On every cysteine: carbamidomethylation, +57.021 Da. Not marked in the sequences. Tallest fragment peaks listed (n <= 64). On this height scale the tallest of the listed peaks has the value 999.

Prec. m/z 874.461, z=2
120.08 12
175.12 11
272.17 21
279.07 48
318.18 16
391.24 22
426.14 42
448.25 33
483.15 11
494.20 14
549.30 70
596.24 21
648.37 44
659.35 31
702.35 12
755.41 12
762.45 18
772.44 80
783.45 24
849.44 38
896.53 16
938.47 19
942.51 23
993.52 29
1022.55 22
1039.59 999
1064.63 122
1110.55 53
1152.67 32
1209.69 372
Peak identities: 175.12 y(1) +R; 659.35 y(7); 772.44 y(8) +I; 1039.59 y(11) +PAV; 1152.67 y(12) +L; 1209.69 y(13) +G; 279.07 b(2) +DM(diox); 426.14 b(3) +F; 596.24 b(5) +IG; 755.41 y(8)-NH3; 318.18 FIG internal; 120.08 Imm-F
Possible sequences:
1) DM(diox)FIGLPAVIGGAGIER | 90%
Calculated monoisotopic mass: 1746.8975 Da
Matched intensity: 74%
Bond coverage: 8 of 16
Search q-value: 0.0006
Protein: L-lactate dehydrogenase (BN1205_023290, A0A0F7UY31)
Location: 280-296
Order not shown by the fragments: D1-M2, P7-V9, G11-E16

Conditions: The study's record names Homo sapiens and Toxoplasma gondii RH. Recorded for this sample: strain: RH AP2XII-1 mAID / AP2XI-2 mAID; material: infected human foreskin fibroblast cells; genotype: AP2XII-1 and AP2XI-2 conditional double knockdown (auxin-inducible degron); treatment: indole-3-acetic acid (AP2 depletion); time: 48 h; medium: DMEM with 10% fetal bovine serum. The peptides come from proteins digested with trypsin. The instrument in this experiment was Q Exactive HF.